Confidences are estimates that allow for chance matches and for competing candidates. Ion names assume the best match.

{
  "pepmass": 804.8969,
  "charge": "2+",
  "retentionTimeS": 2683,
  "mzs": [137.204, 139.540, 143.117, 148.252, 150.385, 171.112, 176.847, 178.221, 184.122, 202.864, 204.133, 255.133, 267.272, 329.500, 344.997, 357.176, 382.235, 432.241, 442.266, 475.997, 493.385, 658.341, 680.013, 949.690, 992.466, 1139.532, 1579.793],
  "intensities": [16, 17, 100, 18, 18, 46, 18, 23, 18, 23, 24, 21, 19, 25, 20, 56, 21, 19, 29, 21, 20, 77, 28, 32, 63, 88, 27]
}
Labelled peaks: 204.133 y2, 432.241 y4, 658.341 y6, 992.466 y9, 1139.532 y10, 171.112 b2, 357.176 b4, 143.117 a2
Proposed sequence: GIEGIFGYNPEEVGK (confidence 99%)
PTMs: none; Formula: C73H109N17O24; Calculated monoisotopic mass: 1607.7831 Da; Error: -2.4 ppm; Share of listed intensity explained: 53%; Backbone bonds with an ion: 7 of 14; Source protein: histidine kinase (Fjoh_4936, A5FA33); Species: Flavobacterium johnsoniae; Observed mass: 1607.779 Da; Order taken from the database: G1-I2, E3-G4, G7-N9, P10-E11, E12-V13, G14-K15

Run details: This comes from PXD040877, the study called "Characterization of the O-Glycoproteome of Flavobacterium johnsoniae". Source species: Flavobacterium johnsoniae UW101. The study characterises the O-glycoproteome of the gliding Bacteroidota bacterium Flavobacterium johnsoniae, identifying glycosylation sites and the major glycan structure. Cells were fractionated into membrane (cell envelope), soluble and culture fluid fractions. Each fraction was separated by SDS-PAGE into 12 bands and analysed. The proteins were cleaved with trypsin. Instrument | Orbitrap Fusion Lumos.